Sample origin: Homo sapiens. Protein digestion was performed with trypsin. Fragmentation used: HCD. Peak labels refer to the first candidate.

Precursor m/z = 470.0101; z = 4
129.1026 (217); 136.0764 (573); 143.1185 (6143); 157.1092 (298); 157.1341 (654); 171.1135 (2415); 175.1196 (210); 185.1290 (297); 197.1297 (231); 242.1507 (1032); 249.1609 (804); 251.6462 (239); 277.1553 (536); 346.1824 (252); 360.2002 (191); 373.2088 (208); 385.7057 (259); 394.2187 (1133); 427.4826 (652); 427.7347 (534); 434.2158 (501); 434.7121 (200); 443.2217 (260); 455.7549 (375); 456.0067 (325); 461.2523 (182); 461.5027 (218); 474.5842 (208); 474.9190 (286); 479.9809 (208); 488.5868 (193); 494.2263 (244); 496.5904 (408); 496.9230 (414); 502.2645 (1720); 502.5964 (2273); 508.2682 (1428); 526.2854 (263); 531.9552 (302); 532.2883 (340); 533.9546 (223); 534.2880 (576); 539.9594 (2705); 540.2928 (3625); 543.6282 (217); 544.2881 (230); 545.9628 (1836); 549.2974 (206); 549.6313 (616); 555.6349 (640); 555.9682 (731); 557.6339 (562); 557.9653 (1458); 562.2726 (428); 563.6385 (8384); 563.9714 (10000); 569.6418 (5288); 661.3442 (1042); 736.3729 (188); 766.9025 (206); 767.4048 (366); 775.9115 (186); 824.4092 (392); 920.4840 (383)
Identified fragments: y1+ (175.1196), y4+ (346.1824), y5++ (251.6462), y7++ (394.2187), y12+++ (474.5842), y13+++ (508.2682), y14+++ (545.9628), y15+++ (569.6418), y15++++ (427.4826), y16++++ (455.7549), b2+ (171.1135), b3+ (242.1507), b15+++ (549.2974), y1-H2O+ (157.1092), y7-NH3++ (385.7057), y8-NH3++ (443.2217), a2+ (143.1185), immonium Y (136.0764), y15++++ isotope (427.7347), y16++++ isotope (456.0067), y12+++ isotope (474.9190)
Proposed peptides:
- GLALTYSLRDRERGGGR [0.99]
PTMs: none; Elemental formula: C78H133N29O25; Theoretical neutral mass: 1876.0027 Da; Cleavages seen: 10 of 16; Organism: Homo sapiens; Measured neutral mass: 1876.011 Da; Residues whose order the peaks leave open: Y6-D10, R11-E12